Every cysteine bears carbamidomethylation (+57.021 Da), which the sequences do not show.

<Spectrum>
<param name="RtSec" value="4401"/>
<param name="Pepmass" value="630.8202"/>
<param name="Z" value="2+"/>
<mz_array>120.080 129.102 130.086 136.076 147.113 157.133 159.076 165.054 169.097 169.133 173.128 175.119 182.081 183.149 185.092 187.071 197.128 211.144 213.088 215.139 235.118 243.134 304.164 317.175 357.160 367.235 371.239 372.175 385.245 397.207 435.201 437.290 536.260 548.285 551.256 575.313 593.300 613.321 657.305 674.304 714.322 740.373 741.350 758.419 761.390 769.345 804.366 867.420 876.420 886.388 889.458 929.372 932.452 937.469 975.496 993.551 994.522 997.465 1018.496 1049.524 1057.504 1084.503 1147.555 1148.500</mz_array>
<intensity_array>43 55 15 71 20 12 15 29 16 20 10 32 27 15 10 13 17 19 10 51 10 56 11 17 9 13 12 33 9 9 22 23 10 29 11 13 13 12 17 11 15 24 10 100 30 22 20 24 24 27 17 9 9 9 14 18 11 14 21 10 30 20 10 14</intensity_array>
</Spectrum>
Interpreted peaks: {"147.113": "y1", "435.201": "y3", "548.285": "y4", "758.419": "y6", "889.458": "y7", "1018.496": "y8", "1147.555": "y9", "243.134": "b2", "372.175": "b3", "129.102": "y1-H2O", "130.086": "y1-NH3", "215.139": "a2"}
Best candidate: LQ[Deamidated]EMPLLCQK 0.99
PTMs: deamidation on Q2
Chemical formula: C54H93N13O17S2
Error: +0.4 ppm
Matched intensity: 32%

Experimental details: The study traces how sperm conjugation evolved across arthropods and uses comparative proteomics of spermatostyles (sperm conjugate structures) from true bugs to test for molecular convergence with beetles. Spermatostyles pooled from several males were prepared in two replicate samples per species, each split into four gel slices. The sample: organism: Cuerna striata; material: spermatostyles (pooled from several males); extract: SDS-PAGE gel slice, in-gel tryptic digest; fraction: gel slice 4. Protease for the digest: trypsin. Data were collected on Orbitrap Fusion Lumos.